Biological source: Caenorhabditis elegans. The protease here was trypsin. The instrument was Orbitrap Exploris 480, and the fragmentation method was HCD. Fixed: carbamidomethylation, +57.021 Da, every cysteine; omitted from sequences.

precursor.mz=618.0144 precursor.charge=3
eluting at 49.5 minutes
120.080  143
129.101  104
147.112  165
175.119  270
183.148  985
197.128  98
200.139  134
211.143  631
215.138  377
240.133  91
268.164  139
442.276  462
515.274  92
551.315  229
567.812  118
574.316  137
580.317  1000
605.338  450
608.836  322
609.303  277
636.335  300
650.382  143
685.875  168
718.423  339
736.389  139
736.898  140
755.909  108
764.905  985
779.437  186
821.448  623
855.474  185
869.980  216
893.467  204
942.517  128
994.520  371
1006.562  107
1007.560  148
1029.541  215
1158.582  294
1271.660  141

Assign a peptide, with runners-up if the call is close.
LPLGTVIESSHLYPAVR
Est. probability: 0.99

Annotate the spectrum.
y16 3+ 580.317; y14 2+ 764.905; a2 183.148; b2 211.143; y15 2+ 821.448; y4 442.276; y5 605.338; y6 718.423; y11 2+ 636.335; y10 1158.582; y1 175.119; y16 2+ 869.980; y9 1029.541; y7 855.474; y12 2+ 685.875; y11 1271.660; y13 2+ isotope 736.898; y13 2+ 736.389; internal PLG 268.164; y8 942.517; b11 2+ 567.812; y14-H2O 2+ 755.909; y9 2+ 515.274